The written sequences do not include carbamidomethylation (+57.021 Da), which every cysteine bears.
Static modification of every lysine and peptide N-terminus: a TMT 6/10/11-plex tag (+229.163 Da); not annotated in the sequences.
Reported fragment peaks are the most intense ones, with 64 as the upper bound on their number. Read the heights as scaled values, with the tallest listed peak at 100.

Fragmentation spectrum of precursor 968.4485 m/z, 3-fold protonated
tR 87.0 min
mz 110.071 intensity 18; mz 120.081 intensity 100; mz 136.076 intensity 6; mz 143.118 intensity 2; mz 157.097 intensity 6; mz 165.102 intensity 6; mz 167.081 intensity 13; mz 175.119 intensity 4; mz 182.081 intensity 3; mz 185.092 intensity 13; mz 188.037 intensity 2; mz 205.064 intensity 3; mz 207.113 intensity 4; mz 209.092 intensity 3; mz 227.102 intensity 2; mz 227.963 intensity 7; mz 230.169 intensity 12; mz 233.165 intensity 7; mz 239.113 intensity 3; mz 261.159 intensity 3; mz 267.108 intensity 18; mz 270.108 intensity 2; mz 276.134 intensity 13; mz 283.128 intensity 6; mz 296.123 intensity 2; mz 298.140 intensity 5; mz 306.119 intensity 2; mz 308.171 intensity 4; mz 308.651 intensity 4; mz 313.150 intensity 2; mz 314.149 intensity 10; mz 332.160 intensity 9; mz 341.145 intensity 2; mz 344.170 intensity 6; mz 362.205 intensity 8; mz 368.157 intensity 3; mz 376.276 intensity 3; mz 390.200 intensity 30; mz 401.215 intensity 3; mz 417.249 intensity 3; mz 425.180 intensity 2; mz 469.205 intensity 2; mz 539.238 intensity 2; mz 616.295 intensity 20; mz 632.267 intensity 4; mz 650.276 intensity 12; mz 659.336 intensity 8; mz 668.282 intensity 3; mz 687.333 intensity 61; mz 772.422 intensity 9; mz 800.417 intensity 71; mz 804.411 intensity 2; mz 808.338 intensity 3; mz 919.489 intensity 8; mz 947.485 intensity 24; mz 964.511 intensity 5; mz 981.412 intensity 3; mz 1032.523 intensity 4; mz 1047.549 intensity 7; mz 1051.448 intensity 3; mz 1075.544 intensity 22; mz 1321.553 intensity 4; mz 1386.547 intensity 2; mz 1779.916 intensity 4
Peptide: CPEALFQPSFLGM[Oxidation]EACGIHETTY
Estimated probability: 0.85
Modifications: oxidation on M13 | Monoisotopic mass: 2902.3179 Da | Matched intensity: 86% | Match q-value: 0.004 | Source protein: Actin-5C (Act5C, P10987) | Residues: 258-280 | Taxon: Drosophila melanogaster | Observed mass: 2902.324 Da | Specificity: one end was not made by the enzyme | Order taken from the database: P2-E3, P8-E14, A15-I18, H19-T21
Annotation:
mz 110.071 intensity 18 immonium H; mz 120.081 intensity 100 immonium F; mz 136.076 intensity 6 immonium Y; mz 143.118 intensity 2 n/a; mz 157.097 intensity 6 internal PS-CO; mz 165.102 intensity 6 n/a; mz 167.081 intensity 13 internal PS-H2O; mz 175.119 intensity 4 n/a; mz 182.081 intensity 3 y1; mz 185.092 intensity 13 internal PS; mz 188.037 intensity 2 n/a; mz 205.064 intensity 3 internal GM[Oxidation]; mz 207.113 intensity 4 n/a; mz 209.092 intensity 3 internal PE-H2O; mz 227.102 intensity 2 internal PE; mz 227.963 intensity 7 n/a; mz 230.169 intensity 12 intact tag; mz 233.165 intensity 7 internal LF-CO; mz 239.113 intensity 3 internal HE-CO; mz 261.159 intensity 3 internal LF; mz 267.108 intensity 18 internal HE; mz 270.108 intensity 2 n/a; mz 276.134 intensity 13 internal FQ; mz 283.128 intensity 6 y2; mz 296.123 intensity 2 n/a; mz 298.140 intensity 5 internal PEA; mz 306.119 intensity 2 n/a; mz 308.171 intensity 4 internal GIH; mz 308.651 intensity 4 n/a; mz 313.150 intensity 2 internal QPS; mz 314.149 intensity 10 internal PSF-H2O; mz 332.160 intensity 9 internal PSF; mz 341.145 intensity 2 n/a; mz 344.170 intensity 6 n/a; mz 362.205 intensity 8 a1; mz 368.157 intensity 3 internal HET; mz 376.276 intensity 3 n/a; mz 390.200 intensity 30 b1; mz 401.215 intensity 3 n/a; mz 417.249 intensity 3 n/a; mz 425.180 intensity 2 n/a; mz 469.205 intensity 2 internal HETT; mz 539.238 intensity 2 n/a; mz 616.295 intensity 20 b3; mz 632.267 intensity 4 y5-H2O; mz 650.276 intensity 12 y5; mz 659.336 intensity 8 a4; mz 668.282 intensity 3 n/a; mz 687.333 intensity 61 b4; mz 772.422 intensity 9 a5; mz 800.417 intensity 71 b5; mz 804.411 intensity 2 n/a; mz 808.338 intensity 3 n/a; mz 919.489 intensity 8 a6; mz 947.485 intensity 24 b6; mz 964.511 intensity 5 n/a; mz 981.412 intensity 3 n/a; mz 1032.523 intensity 4 n/a; mz 1047.549 intensity 7 a7; mz 1051.448 intensity 3 y9; mz 1075.544 intensity 22 b7; mz 1321.553 intensity 4 n/a; mz 1386.547 intensity 2 n/a; mz 1779.916 intensity 4 n/a

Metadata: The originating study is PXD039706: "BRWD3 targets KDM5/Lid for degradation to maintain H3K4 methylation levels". Sample organism: Drosophila melanogaster. Sample conditions: material: embryos; time: 18-24 h after egg laying; extract: anti-HA immunoprecipitation; mixed conditions: BRWD3-HA IP and Oregon-R control IP, 3 replicates each. Protease used: trypsin. How were the spectra acquired? On Orbitrap Fusion, using HCD.